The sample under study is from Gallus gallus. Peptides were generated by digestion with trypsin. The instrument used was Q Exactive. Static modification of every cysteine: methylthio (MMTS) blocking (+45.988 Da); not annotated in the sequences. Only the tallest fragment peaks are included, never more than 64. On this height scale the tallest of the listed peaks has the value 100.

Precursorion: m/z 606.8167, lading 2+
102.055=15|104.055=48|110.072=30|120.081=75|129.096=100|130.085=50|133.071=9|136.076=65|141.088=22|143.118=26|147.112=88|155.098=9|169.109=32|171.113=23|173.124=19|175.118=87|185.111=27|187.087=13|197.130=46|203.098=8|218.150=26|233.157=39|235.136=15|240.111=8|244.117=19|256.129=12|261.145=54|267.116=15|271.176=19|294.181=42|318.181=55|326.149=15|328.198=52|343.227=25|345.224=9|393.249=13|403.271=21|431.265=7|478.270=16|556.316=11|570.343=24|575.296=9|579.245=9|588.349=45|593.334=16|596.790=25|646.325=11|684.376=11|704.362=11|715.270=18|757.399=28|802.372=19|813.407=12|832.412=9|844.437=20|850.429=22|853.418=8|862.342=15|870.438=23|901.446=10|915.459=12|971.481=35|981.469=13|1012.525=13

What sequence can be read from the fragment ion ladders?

Precursor neutral mass is 1211.619 Da (m/z 606.8167, charge state 2+).

Reading the y ions from the C-terminus, with water plus a proton (19.018) as the start:
y1 147.112: +128.094 = K
y2 294.181: +147.069 = F
y3 393.249: +99.068 = V
y4 556.316: +163.067 = Y
y5 684.376: +128.060 = Q
y6 813.407: +129.031 = E
y7 870.438: +57.031 = G
y8 971.481: +101.043 = T
Interval from the last y ion to the full peptide (MH+): 241.15 = a mass that would fit L/I + Q

Sequence with mass gaps: {241.15}TGEQYVFK.

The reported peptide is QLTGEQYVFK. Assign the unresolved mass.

QL accounts for the 241.15 gap (calc. 241.143).
Calculated mass 1211.619 Da; observed 1211.619 Da.

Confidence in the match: high
Fragment ions: y1 at 147.112, y2 at 294.181, y3 at 393.249, y4 at 556.316, y5 at 684.376, y6 at 813.407, y7 at 870.438, y8 at 971.481, y1-NH3 at 130.085, y7-NH3 at 853.418, b7-H2O at 802.372, b8-H2O at 901.446, imm E at 102.055, imm F at 120.081, imm Y at 136.076